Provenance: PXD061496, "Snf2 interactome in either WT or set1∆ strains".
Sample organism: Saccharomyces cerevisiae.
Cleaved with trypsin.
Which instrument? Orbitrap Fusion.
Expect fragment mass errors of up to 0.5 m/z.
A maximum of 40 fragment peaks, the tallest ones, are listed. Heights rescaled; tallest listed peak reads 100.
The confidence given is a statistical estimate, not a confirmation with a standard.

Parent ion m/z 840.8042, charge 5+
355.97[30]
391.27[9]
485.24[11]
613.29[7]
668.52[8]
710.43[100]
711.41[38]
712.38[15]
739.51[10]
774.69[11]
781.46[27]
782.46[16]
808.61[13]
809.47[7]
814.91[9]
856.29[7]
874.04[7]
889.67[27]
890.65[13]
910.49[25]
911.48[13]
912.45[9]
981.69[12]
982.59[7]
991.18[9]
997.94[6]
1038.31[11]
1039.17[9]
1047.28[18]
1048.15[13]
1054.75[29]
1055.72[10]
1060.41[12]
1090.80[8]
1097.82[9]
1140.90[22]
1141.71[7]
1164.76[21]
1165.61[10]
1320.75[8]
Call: N[Deamidated]PFNKPNIETGENHN[Deamidated]GQSISNENDVKPISIEAPQFYR, 0.15; NPFN[Deamidated]KPNIETGENHN[Deamidated]GQSISNENDVKPISIEAPQFYR, 0.05; NPFNKPN[Deamidated]IETGENHN[Deamidated]GQSISNENDVKPISIEAPQFYR, 0.05; NPFNKPNIETGEN[Deamidated]HN[Deamidated]GQSISNENDVKPISIEAPQFYR, 0.05
Neutral mass: 4198.985 Da
Explained peaks (best match): y5++ 355.97 | y6++ 391.27 | y3+ 485.24 | y4+ 613.29 | y5+ 710.43 | y5+ isotope 711.41 | y13++ 774.69 | y6+ 781.46 | y6+ isotope 782.46 | y7+ 910.49 | y7+ isotope 911.48 | b18++ 991.18 | b30+++ 1097.82 | b31+++ 1140.90 | y11+ 1320.75